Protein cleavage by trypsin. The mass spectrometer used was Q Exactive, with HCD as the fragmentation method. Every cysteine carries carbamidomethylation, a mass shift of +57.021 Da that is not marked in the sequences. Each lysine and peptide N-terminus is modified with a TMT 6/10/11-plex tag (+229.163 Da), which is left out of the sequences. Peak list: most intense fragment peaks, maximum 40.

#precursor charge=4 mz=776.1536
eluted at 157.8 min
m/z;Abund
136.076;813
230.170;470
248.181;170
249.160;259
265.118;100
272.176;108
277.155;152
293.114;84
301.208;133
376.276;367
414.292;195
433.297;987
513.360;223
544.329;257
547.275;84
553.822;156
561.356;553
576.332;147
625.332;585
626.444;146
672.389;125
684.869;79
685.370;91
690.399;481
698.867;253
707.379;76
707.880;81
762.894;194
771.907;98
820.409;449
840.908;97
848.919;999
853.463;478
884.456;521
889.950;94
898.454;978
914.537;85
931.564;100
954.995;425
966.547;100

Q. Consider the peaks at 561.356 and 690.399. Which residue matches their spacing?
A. That is a gap of 129.043, so it matches glutamate (E) (residue mass 129.043).

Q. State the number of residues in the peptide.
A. It contains 22 residues.

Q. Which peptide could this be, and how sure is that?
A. ALVLCQM[Oxidation]HDFQDGVLYLYEQGK (99%)

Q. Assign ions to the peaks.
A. 136.08: imm Y; 230.17: tag ion; 249.16: int. LY-CO; 265.12: int. YE-CO; 277.16: int. LY; 293.11: int. YE; 301.21: b1; 376.28: y1; 414.29: b2; 433.30: y2; 513.36: b3; 544.33: y3-NH3; 561.36: y3; 626.44: b4; 672.39: y4-H2O; 690.40: y4; 853.46: y5; 914.54: b6; 966.55: y6

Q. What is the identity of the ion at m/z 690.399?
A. For m/z 690.399, the assignment is y4: the last 4 residues (EQGK), charge 1+.

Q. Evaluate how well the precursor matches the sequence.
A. m/z (calc) = 776.1515; error = +2.7 ppm.

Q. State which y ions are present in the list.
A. y1, y2, y3, y4, y5 and y6.

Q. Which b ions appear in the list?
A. b1, b2, b3, b4 and b6.